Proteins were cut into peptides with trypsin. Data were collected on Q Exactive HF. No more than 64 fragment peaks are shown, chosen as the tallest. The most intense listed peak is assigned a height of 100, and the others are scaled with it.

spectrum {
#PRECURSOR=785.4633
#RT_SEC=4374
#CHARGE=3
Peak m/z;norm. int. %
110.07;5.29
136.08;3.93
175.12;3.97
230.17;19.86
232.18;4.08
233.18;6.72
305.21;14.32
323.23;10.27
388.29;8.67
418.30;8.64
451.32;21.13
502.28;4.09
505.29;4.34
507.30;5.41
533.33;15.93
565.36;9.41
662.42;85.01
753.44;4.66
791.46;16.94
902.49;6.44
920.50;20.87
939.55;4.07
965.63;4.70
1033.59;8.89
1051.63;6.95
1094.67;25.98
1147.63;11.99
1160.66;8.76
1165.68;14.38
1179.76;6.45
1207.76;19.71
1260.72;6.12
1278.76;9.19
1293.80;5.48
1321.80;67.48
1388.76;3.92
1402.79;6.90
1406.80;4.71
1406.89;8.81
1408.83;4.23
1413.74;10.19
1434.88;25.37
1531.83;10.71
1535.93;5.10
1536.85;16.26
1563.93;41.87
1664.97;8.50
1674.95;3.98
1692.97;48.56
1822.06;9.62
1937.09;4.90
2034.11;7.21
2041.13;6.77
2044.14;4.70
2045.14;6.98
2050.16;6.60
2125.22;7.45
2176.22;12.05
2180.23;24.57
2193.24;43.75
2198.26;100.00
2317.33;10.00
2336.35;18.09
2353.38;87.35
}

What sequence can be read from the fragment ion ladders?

The precursor, m/z 785.4633 with charge state 3+, has neutral mass 2353.368 Da.

The y-ion series, read from the C-terminus, with a start of 19.018 (water plus a proton):
y1 451.32: +432.30 = K(+304.21)
y2 565.36: +114.04 = N
y3 662.42: +97.06 = P
y4 791.46: +129.04 = E
y5 920.50: +129.04 = E
y6 1033.59: +113.09 = L/I
y7 1147.63: +114.04 = N
y8 1260.72: +113.09 = L/I
y10 1822.06: +561.34 = a mass that would fit E + K(+304.21)
y11 1937.09: +115.03 = D
From the final y ion to the whole peptide (MH+): 417.29 = L/I with the terminal +304.21

b ladder, starting at 1.007 for a proton, read from the N-terminus:
b1 418.30: +417.29 = L/I with the terminal +304.21
b2 533.33: +115.03 = D
b3 965.63: +432.30 = K(+304.21)
b4 1094.67: +129.04 = E
b5 1207.76: +113.09 = L/I
b6 1321.80: +114.04 = N
b7 1434.88: +113.08 = L/I
b8 1563.93: +129.05 = E
b9 1692.97: +129.04 = E
The whole peptide (MH+ - H2O) lies 643.39 above the last b ion, matching a stretch of undetermined residues

Match: (+304.21)-LDK(+304.21)ELNIEEPNK(+304.21), calculated mass 2353.367 Da. The mass differences alone cannot distinguish L from I.

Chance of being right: 0.99
Peak annotations: 451.32 y1; 565.36 y2; 662.42 y3; 791.46 y4; 920.50 y5; 1033.59 y6; 1147.63 y7; 1260.72 y8; 1822.06 y10; 1937.09 y11; 418.30 b1; 533.33 b2; 965.63 b3; 1094.67 b4; 1207.76 b5; 1321.80 b6; 1434.88 b7; 1563.93 b8; 1692.97 b9; 902.49 y5-18; 1674.95 b9-18; 1179.76 a5; 1293.80 a6; 1406.89 a7; 1535.93 a8; 1664.97 a9; 305.21 whole tag